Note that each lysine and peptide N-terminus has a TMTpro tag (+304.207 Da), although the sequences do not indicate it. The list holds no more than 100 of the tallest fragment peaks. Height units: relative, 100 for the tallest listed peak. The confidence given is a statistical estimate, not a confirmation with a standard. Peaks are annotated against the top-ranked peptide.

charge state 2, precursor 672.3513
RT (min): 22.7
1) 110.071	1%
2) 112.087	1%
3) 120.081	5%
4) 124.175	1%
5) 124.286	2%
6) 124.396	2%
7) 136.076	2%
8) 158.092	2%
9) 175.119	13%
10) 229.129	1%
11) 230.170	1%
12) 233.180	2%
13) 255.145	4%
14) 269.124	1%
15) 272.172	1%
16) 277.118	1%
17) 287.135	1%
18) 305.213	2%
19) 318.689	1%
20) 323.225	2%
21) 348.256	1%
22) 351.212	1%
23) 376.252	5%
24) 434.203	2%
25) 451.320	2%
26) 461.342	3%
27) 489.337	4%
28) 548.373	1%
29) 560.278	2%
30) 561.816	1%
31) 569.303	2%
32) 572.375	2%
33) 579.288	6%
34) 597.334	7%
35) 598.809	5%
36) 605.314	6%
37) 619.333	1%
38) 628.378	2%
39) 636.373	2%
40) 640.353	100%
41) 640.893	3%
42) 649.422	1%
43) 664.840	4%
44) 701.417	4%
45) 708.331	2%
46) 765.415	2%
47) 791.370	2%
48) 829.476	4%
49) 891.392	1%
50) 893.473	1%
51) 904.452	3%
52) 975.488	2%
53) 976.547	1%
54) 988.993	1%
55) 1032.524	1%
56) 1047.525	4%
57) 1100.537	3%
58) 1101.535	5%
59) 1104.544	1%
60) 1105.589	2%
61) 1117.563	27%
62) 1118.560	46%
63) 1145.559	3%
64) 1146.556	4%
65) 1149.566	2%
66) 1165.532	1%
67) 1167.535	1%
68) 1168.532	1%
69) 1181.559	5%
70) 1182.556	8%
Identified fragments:
175.119,y1
579.288,y4
708.331,y5
376.252,b1
489.337,b2
636.373,b3
765.415,b4
893.473,b5
158.092,y1-NH3
287.135,y2-NH3
434.203,y3-NH3
791.370,y6-CH4SO
904.452,y7-CH4SO
572.375,b3-CH4SO
701.417,b4-CH4SO
829.476,b5-CH4SO
976.547,b6-CH4SO
1105.589,b7-CH4SO
348.256,a1
461.342,a2
640.353,precursor-CH4SO++
112.087,imm. R-NH3
120.081,imm. F
305.213,cleaved tag
Best candidate: ALM[+15.9949]EQFER (0.90)
Chemical formula: C52[13C]7H95N13[15N]2O18S
Calculated mass: 1342.6876 Da
Explained intensity: 49%
Backbone bonds with an ion: 6 of 7
Organism: Mus musculus
Precursor neutral mass: 1342.688 Da
Order taken from the database: F6-E7

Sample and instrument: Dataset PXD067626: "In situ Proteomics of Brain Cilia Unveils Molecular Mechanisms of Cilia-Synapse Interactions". Origin (species): Mus musculus. Sample details: extract: streptavidin-enriched biotinylated proteins; fraction: fraction 4. For digestion, trypsin was used. Tandem mass spectra were obtained by HCD.